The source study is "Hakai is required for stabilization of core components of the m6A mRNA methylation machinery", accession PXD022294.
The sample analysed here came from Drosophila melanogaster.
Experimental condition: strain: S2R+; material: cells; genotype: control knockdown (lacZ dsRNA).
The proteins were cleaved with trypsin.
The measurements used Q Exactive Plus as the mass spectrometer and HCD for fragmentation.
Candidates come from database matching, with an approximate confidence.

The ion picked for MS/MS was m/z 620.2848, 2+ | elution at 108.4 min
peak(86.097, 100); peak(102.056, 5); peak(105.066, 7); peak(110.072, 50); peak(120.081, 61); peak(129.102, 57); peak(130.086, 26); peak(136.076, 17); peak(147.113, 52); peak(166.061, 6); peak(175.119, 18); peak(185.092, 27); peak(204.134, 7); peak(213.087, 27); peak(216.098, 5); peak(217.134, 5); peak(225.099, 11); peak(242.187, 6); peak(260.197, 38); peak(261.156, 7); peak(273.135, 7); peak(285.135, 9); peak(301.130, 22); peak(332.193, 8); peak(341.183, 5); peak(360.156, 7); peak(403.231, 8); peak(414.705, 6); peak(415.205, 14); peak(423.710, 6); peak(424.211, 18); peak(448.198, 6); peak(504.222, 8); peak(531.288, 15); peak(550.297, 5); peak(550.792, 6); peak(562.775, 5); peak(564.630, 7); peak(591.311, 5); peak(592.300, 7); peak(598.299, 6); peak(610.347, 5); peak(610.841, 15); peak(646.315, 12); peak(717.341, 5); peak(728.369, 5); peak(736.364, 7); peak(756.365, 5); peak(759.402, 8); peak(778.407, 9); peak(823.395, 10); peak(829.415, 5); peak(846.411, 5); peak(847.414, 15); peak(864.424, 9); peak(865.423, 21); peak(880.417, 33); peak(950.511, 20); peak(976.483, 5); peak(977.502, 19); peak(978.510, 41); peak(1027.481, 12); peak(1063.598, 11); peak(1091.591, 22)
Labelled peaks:
y1 147.11
y2 261.16
y3 332.19
y4 403.23
y5 550.30
y7 736.36
y8 823.40
y9 880.42
y10 1027.48
y11++ 562.78
b2 213.09
b3 360.16
y1-H2O 129.10
y1-NH3 130.09
a2 185.09
imm F 120.08
Best hit: DPFGSDAFAANK
Conf.: firm
Monoisotopic mass: 1238.5568 Da; Explained intensity: 35%; Bond coverage: 10 of 11; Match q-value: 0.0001; Precursor neutral mass: 1238.555 Da; Residues the ladder does not order: D6-A7
Looks chimeric with: HSVFM[Oxidation]VYFTHTGTQGK (3+), giving y2 204.13, b2 225.10, y6 591.31, b6 717.34, y7 728.37, y8 829.42, y9 976.48